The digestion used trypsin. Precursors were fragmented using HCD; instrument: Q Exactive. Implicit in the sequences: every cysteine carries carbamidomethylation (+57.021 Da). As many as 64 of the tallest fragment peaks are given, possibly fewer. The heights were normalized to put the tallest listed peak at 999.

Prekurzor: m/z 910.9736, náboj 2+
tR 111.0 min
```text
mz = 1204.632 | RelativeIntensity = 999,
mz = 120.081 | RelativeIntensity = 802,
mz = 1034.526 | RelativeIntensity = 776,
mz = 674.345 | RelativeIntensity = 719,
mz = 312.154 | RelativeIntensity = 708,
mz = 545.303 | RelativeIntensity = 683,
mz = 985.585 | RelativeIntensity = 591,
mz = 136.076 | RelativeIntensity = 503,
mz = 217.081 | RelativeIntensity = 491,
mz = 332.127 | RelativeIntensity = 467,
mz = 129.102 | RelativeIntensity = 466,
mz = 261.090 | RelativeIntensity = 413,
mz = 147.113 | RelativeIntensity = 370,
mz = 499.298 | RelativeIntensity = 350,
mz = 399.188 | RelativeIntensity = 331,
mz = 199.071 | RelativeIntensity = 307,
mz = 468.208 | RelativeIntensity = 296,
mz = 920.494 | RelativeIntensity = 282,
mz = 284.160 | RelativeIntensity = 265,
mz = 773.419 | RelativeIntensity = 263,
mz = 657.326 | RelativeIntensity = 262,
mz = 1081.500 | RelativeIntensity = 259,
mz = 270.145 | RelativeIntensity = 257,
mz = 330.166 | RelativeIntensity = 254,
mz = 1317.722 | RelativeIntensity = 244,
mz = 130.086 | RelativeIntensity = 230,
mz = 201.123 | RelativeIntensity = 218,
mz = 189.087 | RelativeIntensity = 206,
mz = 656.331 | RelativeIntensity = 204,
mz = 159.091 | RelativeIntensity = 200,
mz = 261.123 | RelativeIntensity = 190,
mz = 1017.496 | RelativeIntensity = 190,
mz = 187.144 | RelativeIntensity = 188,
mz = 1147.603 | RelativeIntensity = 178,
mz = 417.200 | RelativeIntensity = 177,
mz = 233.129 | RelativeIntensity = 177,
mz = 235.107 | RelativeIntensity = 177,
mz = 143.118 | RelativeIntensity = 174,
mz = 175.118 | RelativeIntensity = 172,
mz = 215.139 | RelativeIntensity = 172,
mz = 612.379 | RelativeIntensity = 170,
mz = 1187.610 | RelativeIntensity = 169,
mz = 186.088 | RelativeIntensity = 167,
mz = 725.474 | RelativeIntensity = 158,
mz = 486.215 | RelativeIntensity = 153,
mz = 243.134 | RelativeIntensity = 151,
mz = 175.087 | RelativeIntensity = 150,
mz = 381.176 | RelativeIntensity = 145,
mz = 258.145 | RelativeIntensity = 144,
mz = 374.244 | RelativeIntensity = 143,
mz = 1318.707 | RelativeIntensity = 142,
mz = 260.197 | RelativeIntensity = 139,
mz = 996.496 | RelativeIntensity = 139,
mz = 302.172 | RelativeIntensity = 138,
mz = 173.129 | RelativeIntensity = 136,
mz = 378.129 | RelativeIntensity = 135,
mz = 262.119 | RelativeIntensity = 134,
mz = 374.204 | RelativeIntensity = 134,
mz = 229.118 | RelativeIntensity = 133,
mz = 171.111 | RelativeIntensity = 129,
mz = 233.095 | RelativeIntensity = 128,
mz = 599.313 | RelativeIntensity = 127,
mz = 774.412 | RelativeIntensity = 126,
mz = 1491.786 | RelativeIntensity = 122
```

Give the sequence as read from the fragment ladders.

The 2+ precursor at m/z 910.9736 corresponds to a neutral mass of 1819.933 Da.

y series | from C-terminus | start H2O + H+ (19.018):
y1 147.113: +128.095 = K
y2 260.197: +113.084 = L/I
y3 374.244: +114.047 = N
y5 545.303: +171.059 = tentatively G + N, order unknown
y7 773.419: +228.116 = tentatively D + L/I, or E + V, order unknown
y8 920.494: +147.075 = F
y9 1034.526: +114.032 = N
y11 1204.632: +170.106 = tentatively A + V, or G + L/I, order unknown
y12 1317.722: +113.090 = L/I
y14 1491.786: +174.064 = a mass that would fit S + S
Beyond the last y ion, up to the whole peptide (MH+): 329.15 = residues left unassigned

b-ion ladder, read starting at the N-terminus, from a single proton (1.007):
b2 217.081: +216.074 = tentatively D + T, or E + S, order unknown
b3 330.166: +113.085 = L/I
b4 417.200: +87.034 = S
b(n) 674.345: +257.145 = tentatively E + K, or R + T, order unknown
b(n) 1147.603: +473.258 = residues left unassigned

b 417.200 plus y 1317.722 differs from the neutral mass plus two protons by 87.03 = S
b 674.345 plus y 1204.632 differs from the neutral mass plus two protons by 57.03 = G
b 674.345 plus y 1034.526 differs from the neutral mass plus two protons by 113.08 = L/I
b 1147.603 plus y 773.419 differs from the neutral mass plus two protons by 99.07 = V
b 1147.603 plus y 545.303 differs from the neutral mass plus two protons by 129.04 = E

What the steps support is [216.074 Da]LSSLGLNFVE[171.059 Da]NLK; they leave the rest open. I and L are not distinguished.

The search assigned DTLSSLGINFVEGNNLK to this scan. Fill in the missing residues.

DT accounts for the 216.074 gap (calc. 216.075).
GN accounts for the 171.059 gap (calc. 171.064).
Peptide mass: 1819.932 Da (calculated).

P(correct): 99%
What each peak is:
120.081,imm F
129.102,y1-H2O
130.086,y1-NH3
143.118,int. LG-CO
147.113,y1
171.111,int. LG
173.129,int. LS-CO
187.144,int. TL-CO
189.087,a2
199.071,b2-H2O
201.123,int. LS
215.139,int. TL
217.081,b2
229.118,int. VE
258.145,int. SLG
260.197,y2
262.119,int. NF
302.172,a3
312.154,b3-H2O
330.166,b3
374.244,y3
399.188,b4-H2O
417.200,b4
486.215,b5-H2O
545.303,y5
599.313,b6-H2O
656.331,b7-H2O
657.326,y6-NH3
674.345,b7
773.419,y7
920.494,y8
1017.496,y9-NH3
1034.526,y9
1147.603,b11
1187.610,y11-NH3
1204.632,y11
1317.722,y12
1491.786,y14